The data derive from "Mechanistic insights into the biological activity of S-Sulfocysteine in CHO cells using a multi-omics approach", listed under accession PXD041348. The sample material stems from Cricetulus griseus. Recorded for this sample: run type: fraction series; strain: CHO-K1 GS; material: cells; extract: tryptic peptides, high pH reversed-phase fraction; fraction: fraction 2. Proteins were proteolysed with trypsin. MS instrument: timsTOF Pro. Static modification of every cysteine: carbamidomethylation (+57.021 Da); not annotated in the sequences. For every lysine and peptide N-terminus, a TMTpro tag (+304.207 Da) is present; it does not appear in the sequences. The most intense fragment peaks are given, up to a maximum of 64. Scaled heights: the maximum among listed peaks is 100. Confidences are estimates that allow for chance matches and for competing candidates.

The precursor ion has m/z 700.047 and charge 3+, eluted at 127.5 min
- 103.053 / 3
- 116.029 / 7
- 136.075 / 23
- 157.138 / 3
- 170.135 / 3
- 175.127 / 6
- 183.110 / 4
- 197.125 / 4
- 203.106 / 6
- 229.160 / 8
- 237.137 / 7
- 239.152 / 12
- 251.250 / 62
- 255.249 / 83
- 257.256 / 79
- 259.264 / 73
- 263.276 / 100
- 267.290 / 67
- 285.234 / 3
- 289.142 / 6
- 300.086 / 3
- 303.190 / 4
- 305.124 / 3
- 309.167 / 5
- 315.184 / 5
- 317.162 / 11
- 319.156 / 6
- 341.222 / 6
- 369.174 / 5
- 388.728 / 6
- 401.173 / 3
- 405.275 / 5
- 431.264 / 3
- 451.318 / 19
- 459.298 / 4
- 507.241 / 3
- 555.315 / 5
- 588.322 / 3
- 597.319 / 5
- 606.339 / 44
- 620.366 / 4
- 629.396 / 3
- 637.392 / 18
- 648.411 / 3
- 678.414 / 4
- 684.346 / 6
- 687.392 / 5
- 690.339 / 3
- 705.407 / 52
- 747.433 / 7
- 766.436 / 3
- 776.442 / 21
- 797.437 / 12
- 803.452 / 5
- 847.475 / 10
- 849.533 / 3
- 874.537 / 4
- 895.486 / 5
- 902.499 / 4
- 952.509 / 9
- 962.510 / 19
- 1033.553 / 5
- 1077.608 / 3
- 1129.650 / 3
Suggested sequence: ATEVAADALGEEWK
How sure: almost certain
Runners-up: none
Modified residues: only the fixed ones; Monoisotopic mass: 2097.1239 Da; Cleavages seen: 11 of 13; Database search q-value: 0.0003; Observed mass: 2097.119 Da; Order not shown by the fragments: A1-E3
Interpreted peaks: b4 705.41, b3 606.34, b5 776.44, y1 451.32, b7 962.51, y2 637.39, b6 847.48, y5 952.51, b4-H2O 687.39, b8 1033.55, y4 895.49, y2-NH3 620.37, b3-H2O 588.32, y3 766.44